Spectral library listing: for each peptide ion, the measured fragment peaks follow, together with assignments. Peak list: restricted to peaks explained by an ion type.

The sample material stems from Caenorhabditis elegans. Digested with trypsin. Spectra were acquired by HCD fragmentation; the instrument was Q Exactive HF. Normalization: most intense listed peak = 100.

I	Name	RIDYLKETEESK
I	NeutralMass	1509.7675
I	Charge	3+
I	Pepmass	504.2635
mass/charge;RA;ion
129.102;100;y(1)-18
130.086;22;y(1)-17
136.076;18;immonium Y
147.113;31;y(1)
234.145;34;y(2)
385.219;33;b(3)
548.281;34;b(4)
593.276;16;y(5)
633.370;12;a(5)
661.367;37;b(5)
704.307;6;y(6)-18
722.318;18;y(6)
850.415;10;y(7)
//
Reliability: 99%